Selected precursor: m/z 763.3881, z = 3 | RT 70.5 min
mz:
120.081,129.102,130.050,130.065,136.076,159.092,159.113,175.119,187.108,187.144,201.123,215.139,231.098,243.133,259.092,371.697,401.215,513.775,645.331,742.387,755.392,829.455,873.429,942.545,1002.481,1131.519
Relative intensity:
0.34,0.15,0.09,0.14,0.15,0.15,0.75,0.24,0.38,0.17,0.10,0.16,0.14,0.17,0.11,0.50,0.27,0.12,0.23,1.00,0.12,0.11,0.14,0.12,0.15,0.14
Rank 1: SVASTDVLATVLEEMPPFPER [90%]
Elemental formula: C101H162N24O34S
Precursor mass error: +0.8 ppm
Explained intensity: 78%
Protein: AP-2 complex subunit alpha-1 (Ap2a1, P17426)
Location: 588-608
Protein's organism: Mus musculus
Observed mass: 2287.142 Da
Specificity: one end was not made by the enzyme
Residues the ladder does not order: S1-V2, A3-L12, P17-F18, P19-E20
Labelled peaks: 175.119 = y1, 401.215 = y3, 645.331 = y5, 742.387 = y6, 371.697 = y6^2+, 873.429 = y7, 1131.519 = y9, 187.108 = b2, 755.392 = b8-H2O, 159.113 = a2, 201.123 = int TV, 215.139 = int LE-CO, 231.098 = int EE-CO, 243.133 = int LE, 259.092 = int EE, 120.081 = F immonium

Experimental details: Sample: Mus musculus. Sample details: material: kidney mitochondrial membranes; genotype: wild type; health: healthy; time: age 4-5 weeks. Proteolysis was carried out with trypsin. Setup: Q Exactive HF, HCD.